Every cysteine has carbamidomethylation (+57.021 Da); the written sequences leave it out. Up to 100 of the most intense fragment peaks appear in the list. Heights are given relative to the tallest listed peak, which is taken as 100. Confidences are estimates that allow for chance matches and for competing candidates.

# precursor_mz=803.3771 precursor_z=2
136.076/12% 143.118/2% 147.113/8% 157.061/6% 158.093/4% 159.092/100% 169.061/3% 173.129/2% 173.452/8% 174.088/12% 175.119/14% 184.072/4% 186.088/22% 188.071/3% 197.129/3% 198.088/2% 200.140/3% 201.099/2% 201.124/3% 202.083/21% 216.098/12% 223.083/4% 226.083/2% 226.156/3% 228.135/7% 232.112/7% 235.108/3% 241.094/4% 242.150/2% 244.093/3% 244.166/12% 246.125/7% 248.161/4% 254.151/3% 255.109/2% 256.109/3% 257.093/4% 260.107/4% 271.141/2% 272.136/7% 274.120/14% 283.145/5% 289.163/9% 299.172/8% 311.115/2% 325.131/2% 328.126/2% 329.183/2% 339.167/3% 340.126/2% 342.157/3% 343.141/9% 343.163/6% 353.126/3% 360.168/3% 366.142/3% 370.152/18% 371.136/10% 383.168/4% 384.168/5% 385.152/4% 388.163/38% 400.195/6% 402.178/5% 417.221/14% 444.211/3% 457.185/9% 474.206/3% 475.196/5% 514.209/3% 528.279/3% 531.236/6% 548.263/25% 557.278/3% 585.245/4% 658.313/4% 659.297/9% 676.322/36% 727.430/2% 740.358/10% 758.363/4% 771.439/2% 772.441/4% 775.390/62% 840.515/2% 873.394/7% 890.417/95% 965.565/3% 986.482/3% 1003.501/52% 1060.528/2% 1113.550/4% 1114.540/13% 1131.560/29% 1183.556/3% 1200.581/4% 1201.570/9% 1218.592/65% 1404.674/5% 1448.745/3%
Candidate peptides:
- NSWSQIDVQMQNR, probability 99%
PTMs: none; Explained intensity: 79%; Organism: Fusobacterium nucleatum; Residues whose order the peaks leave open: N1-S2
Peak identities: 158.093 y1-NH3, 159.092 W immonium, 174.088 a2, 175.119 y1, 184.072 b2-H2O, 198.088 int. SQ-H2O, 200.140 int. VQ-CO, 202.083 b2, 216.098 int. SQ, 228.135 int. VQ, 232.112 int. QM-CO, 242.150 int. QI, 246.125 int. SW-CO, 256.109 int. SW-H2O, 260.107 int. QM, 272.136 y2-NH3, 274.120 int. SW, 289.163 y2, 329.183 int. SQI, 343.163 int. DVQ, 360.168 a3, 370.152 b3-H2O, 371.136 b3-NH3, 384.168 int. WSQ-H2O, 388.163 b3, 400.195 y3-NH3, 402.178 int. WSQ, 417.221 y3, 444.211 int. SQID, 457.185 b4-H2O, 474.206 int. DVQM, 475.196 b4, 531.236 y4-NH3, 548.263 y4, 557.278 y9-H2O(2+), 585.245 b5-H2O, 659.297 y5-NH3, 676.322 y5, 758.363 y6-NH3, 775.390 y6, 873.394 y7-NH3, 890.417 y7, 986.482 y8-NH3, 1003.501 y8, 1113.550 y9-H2O, 1114.540 y9-NH3, 1131.560 y9, 1200.581 y10-H2O, 1201.570 y10-NH3, 1218.592 y10, 1404.674 y11

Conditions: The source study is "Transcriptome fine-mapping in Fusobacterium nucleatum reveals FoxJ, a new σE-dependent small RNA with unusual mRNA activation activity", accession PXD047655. The analysed material came from Fusobacterium nucleatum subsp. nucleatum ATCC 23726. Experimental condition: strain: ATCC 23726; material: cells; genome: NZ_CP028109.1. Proteins were proteolysed with trypsin. Spectra were recorded on Orbitrap Fusion using HCD fragmentation.